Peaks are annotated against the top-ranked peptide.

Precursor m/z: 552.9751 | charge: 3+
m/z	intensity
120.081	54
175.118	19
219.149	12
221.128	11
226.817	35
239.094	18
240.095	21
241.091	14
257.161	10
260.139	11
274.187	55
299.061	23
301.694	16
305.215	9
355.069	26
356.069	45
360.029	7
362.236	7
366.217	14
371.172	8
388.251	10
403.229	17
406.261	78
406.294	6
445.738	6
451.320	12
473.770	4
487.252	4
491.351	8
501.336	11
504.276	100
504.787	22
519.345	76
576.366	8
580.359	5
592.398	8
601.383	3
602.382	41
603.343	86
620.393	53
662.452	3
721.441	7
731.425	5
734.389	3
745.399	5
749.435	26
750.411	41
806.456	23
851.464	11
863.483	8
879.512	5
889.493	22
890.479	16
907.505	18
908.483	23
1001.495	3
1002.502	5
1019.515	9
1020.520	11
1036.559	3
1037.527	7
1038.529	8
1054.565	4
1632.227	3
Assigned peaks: y(1) +R (175.118), y(2) +V (274.187), y(3) +E (403.229), y(4) +T (504.276), y(5) +V (603.343), y(6) +F (750.411), y(7) +T (851.464), y(8) +G (908.483), y(9) +E (1037.527), b(1) +[TMTpro]-T (406.261), b(2) +L (519.345), b(3) +T (620.393), b(4) +E (749.435), b(5) +G (806.456), b(6) +T (907.505), b(7) +F (1054.565), y(2)-NH3 (257.161), y(4)-NH3 (487.252), y(8)-H2O (890.479), y(8)-H2O++ (445.738), y(9)-H2O (1019.515), b(2)-H2O (501.336), b(3)-H2O (602.382), b(4)-H2O (731.425), b(6)-H2O (889.493), b(7)-H2O (1036.559), a(2) (491.351), a(3) (592.398), a(4) (721.441), a(6) (879.512), immonium F (120.081), tag ion (305.215), y(9)-H2O M+1 (1020.520), y(9) M+1 (1038.529)
Match: [TMTpro]-TLTEGTFVTEVR 99%
Monoisotopic mass: 1655.9055 Da
Cleavages seen: 11 of 11
Protein match: Ferric uptake regulation protein (fur, Q6MKF0)
Measured neutral mass: 1655.903 Da
Order taken from the database: none

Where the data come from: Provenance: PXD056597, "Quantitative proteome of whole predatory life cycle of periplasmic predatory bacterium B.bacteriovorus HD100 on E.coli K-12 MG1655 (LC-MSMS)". The material is from Bdellovibrio bacteriovorus HD100. The sample: strain: HD100 and K-12 MG1655; material: cell pellet; genotype: wild type; medium: Ca/HEPES buffer. Cleaved with trypsin. Source instrument: Orbitrap Fusion Lumos.